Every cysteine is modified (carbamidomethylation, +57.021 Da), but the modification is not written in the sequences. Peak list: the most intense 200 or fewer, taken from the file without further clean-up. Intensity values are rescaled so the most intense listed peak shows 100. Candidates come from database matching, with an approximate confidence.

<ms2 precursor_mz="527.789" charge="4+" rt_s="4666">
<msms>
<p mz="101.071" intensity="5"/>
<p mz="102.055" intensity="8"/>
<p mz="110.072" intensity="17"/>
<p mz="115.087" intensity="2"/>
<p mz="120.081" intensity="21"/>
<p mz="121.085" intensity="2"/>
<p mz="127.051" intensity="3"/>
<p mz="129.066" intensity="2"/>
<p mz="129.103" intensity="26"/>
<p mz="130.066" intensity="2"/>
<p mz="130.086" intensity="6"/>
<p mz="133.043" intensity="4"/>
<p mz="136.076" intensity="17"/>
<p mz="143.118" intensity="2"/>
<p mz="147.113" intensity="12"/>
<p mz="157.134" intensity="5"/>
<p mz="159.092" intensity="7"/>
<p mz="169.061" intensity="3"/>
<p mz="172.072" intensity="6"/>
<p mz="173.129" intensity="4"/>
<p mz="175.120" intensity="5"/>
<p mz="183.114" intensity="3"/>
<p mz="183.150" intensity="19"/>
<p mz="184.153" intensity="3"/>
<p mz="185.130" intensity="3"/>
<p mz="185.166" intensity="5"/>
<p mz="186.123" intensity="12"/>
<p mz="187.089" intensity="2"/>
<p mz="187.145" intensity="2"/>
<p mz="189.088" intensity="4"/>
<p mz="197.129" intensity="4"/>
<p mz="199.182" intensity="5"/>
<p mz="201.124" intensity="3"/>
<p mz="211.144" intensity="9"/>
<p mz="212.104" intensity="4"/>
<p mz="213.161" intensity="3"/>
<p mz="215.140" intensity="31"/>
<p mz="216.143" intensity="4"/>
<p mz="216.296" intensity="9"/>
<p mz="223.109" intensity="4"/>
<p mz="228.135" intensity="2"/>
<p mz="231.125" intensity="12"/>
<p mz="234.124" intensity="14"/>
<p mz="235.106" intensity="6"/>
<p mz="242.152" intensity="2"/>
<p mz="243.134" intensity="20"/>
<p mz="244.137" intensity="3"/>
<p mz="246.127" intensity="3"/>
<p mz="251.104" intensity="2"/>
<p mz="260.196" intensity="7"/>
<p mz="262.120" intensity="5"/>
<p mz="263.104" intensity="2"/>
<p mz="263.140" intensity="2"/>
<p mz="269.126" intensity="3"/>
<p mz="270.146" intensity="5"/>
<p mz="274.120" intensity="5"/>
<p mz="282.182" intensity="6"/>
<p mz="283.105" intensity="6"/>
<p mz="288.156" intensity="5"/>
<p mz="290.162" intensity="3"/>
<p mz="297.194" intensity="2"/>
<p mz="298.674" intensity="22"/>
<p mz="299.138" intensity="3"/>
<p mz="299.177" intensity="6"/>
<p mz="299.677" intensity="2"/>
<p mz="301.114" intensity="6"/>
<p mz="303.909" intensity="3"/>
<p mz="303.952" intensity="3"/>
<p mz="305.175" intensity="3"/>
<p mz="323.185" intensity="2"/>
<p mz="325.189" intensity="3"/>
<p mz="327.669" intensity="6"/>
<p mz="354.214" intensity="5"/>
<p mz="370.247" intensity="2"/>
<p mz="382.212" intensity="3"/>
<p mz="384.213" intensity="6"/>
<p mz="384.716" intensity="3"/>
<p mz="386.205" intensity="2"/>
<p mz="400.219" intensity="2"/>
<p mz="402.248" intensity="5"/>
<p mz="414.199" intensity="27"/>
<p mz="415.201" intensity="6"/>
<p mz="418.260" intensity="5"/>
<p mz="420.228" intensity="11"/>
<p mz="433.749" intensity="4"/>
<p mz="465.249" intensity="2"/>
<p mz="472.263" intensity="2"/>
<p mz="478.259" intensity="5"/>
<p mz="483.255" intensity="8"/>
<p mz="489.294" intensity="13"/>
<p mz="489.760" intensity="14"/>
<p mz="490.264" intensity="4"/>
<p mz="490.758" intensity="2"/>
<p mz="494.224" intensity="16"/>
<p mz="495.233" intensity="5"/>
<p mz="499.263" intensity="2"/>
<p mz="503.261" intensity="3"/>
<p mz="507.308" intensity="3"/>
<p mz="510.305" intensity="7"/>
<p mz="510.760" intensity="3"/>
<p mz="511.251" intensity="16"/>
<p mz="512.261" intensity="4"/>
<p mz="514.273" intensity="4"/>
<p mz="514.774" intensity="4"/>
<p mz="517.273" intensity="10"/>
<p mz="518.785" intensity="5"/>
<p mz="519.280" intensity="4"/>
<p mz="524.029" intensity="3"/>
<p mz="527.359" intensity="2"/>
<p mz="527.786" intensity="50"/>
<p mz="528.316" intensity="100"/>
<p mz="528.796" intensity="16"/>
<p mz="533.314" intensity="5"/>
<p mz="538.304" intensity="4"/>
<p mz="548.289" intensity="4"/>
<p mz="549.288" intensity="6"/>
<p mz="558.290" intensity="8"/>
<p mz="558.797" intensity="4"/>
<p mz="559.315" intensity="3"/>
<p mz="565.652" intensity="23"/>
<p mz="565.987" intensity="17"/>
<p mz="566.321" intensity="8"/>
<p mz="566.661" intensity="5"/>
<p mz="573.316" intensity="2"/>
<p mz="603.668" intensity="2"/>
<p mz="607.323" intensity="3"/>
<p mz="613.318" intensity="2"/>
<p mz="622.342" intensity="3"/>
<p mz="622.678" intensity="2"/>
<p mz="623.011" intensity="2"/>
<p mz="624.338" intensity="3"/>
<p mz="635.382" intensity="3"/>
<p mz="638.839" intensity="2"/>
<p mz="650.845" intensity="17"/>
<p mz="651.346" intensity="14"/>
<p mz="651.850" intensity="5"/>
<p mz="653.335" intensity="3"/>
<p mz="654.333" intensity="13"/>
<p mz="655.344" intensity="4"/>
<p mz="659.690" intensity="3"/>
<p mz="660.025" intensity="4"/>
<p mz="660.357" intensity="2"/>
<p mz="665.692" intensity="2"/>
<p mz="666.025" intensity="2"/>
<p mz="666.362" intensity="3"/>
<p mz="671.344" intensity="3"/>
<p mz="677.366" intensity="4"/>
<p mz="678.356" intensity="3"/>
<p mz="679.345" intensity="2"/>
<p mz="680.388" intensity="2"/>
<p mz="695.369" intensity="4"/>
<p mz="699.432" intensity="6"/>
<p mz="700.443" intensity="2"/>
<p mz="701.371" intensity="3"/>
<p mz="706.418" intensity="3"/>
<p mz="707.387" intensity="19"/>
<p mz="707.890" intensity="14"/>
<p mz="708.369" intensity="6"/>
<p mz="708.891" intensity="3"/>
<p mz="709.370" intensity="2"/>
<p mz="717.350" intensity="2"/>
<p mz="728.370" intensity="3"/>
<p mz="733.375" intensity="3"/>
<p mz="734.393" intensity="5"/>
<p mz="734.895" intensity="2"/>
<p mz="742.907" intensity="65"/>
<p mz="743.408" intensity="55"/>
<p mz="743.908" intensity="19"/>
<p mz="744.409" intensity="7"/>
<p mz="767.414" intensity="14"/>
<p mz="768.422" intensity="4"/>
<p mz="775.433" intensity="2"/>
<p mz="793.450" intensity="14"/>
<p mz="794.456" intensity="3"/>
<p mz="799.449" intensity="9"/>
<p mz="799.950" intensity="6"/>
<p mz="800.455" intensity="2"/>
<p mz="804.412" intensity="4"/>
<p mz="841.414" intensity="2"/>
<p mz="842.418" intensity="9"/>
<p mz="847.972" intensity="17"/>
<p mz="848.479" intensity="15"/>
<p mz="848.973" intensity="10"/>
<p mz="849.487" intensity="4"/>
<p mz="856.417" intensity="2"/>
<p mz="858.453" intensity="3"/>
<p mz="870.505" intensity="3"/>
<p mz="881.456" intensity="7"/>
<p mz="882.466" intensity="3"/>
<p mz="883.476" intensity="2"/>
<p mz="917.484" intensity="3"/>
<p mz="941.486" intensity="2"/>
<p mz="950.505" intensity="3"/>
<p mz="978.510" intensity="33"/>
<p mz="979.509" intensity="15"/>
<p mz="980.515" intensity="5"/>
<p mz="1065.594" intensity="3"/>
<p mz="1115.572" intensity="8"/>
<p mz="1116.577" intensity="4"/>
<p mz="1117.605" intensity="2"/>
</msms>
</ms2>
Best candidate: LEGNPIALGKHPNSFICLK
Posterior probability: 0.99
Other contenders: -
Mods: only the fixed ones
Elemental formula: C95H154N26O26S
Calculated monoisotopic mass: 2107.1248 Da
Protein: Mimecan (Ogn, Q62000)
Location: 272-290
Protein's organism: Mus musculus
Observed mass: 2107.127 Da
Order not shown by the fragments: none
Interpreted peaks: y13++ (742.91) | y13++ isotope (743.41) | parent++++ (527.79) | y8 (978.51) | a2 (215.14) | b4 (414.20) | y1-H2O (129.10) | y15+++ (565.65) | imm F (120.08) | b2 (243.13) | y13++ 2nd isotope (743.91) | PI-CO internal (183.15) | y12++ (707.39) | imm H (110.07) | y11++ (650.85) | y15++ (847.97) | y15+++ isotope (565.99) | b5 (511.25) | b5-NH3 (494.22) | y8 isotope (979.51) | y15++ isotope (848.48) | y11++ isotope (651.35) | y8++ (489.76) | y6 (767.41) | y12++ isotope (707.89) | GK internal (186.12) | y1 (147.11) | y3 (420.23) | y14++ (799.45) | PI internal (211.14) | y9++ (558.29) | imm E (102.06) | y9 (1115.57) | a5 (483.26) | y15+++ 2nd isotope (566.32) | y13++ 3rd isotope (744.41) | y2 (260.20) | y7 (881.46) | y1-NH3 (130.09) | PIA internal (282.18) | GN internal (172.07) | y14++ isotope (799.95) | b4 isotope (415.20) | y9-H2O++ (549.29) | SF internal (235.11) | y6++ (384.21) | EGN-H2O internal (283.11) | EGN internal (301.11) | y8 2nd isotope (980.52) | IC internal (274.12) | y13-NH3++ (734.39) | b5-NH3 isotope (495.23) | IA-CO internal (157.13) | y11++ 2nd isotope (651.85) | y15+++ 3rd isotope (566.66) | y4 (533.31) | y9 isotope (1116.58) | y8++ isotope (490.26) | b7-H2O (677.37) | y9++ isotope (558.80) | y6 isotope (768.42) | b7 (695.37) | imm C(cam) (133.04) | NP internal (212.10) | a2 isotope (216.14) | y18+++ 2nd isotope (666.36) | GNP internal (269.13) | b6 (624.34) | y7 isotope (882.47) | GNPI internal (382.21) | y6++ isotope (384.72) | y10++ (622.34) | NPI internal (325.19) | IC-CO internal (246.13) | PI-CO internal isotope (184.15) | IA internal (185.13) | b2 isotope (244.14) | y14++ 2nd isotope (800.46) | y5 (680.39) | a4 (386.21) | GKH internal (323.19) | y7 2nd isotope (883.48) | ALGK internal (370.25) | y18+++ isotope (666.03) | ALG internal (242.15) | y13-NH3++ isotope (734.90) | imm F isotope (121.09) | y18+++ (665.69) | y16+++ (603.67)

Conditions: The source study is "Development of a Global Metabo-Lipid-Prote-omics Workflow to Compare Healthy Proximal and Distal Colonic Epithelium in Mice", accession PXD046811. Sample source (organism): Mus musculus. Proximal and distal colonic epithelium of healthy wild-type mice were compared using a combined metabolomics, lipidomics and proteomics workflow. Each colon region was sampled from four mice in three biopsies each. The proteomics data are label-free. Recorded for this sample: genotype: wild type; health: healthy. The digestion used trypsin. Fragment spectra were generated by HCD and measured on Q Exactive HF-X.